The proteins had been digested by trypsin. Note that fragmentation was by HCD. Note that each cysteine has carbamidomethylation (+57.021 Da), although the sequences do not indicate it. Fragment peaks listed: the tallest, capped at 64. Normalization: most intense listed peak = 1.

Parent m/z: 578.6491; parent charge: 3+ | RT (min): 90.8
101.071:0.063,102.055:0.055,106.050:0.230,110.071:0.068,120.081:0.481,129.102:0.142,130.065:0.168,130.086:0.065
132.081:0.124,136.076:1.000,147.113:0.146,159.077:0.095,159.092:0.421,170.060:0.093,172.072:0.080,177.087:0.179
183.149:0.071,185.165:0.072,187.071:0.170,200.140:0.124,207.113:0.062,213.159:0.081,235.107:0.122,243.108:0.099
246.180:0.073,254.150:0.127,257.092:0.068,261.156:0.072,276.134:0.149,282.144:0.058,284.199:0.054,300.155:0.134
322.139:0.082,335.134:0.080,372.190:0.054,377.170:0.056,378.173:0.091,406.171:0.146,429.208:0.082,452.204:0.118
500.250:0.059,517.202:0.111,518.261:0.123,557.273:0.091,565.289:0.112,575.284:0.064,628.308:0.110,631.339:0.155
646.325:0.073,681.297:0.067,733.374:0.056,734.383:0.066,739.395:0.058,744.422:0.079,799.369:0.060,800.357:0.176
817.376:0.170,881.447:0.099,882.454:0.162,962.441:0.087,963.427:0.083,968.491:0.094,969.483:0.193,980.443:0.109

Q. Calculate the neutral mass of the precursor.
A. Computed: 1732.925 Da. Method: (m/z − 1.00728) × 3.

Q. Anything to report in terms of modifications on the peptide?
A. No, there is none to report.

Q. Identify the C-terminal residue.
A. K = lysine.

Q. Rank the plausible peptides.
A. {"WQHIPLSQLIEQNK": "99%"}

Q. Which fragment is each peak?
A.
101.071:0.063 [immonium Q],102.055:0.055 [immonium E],106.050:0.230 [none],110.071:0.068 [immonium H],120.081:0.481 [none],129.102:0.142 [y1-H2O],130.065:0.168 [none],130.086:0.065 [y1-NH3]
132.081:0.124 [none],136.076:1.000 [none],147.113:0.146 [y1],159.077:0.095 [none],159.092:0.421 [immonium W],170.060:0.093 [none],172.072:0.080 [none],177.087:0.179 [none]
183.149:0.071 [none],185.165:0.072 [none],187.071:0.170 [none],200.140:0.124 [none],207.113:0.062 [none],213.159:0.081 [none],235.107:0.122 [none],243.108:0.099 [none]
246.180:0.073 [none],254.150:0.127 [none],257.092:0.068 [none],261.156:0.072 [y2],276.134:0.149 [none],282.144:0.058 [none],284.199:0.054 [none],300.155:0.134 [none]
322.139:0.082 [none],335.134:0.080 [none],372.190:0.054 [y3-NH3],377.170:0.056 [none],378.173:0.091 [none],406.171:0.146 [none],429.208:0.082 [none],452.204:0.118 [b3]
500.250:0.059 [y4-H2O],517.202:0.111 [none],518.261:0.123 [y4],557.273:0.091 [none],565.289:0.112 [b4],575.284:0.064 [none],628.308:0.110 [none],631.339:0.155 [y5]
646.325:0.073 [none],681.297:0.067 [none],733.374:0.056 [none],734.383:0.066 [none],739.395:0.058 [none],744.422:0.079 [y6],799.369:0.060 [none],800.357:0.176 [none]
817.376:0.170 [none],881.447:0.099 [none],882.454:0.162 [none],962.441:0.087 [none],963.427:0.083 [none],968.491:0.094 [none],969.483:0.193 [none],980.443:0.109 [none]

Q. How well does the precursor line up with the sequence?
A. Theoretical m/z = 578.6493, thus error = -0.3 ppm.

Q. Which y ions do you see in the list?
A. y1, y2, y4, y5 and y6.

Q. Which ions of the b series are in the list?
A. b3 and b4.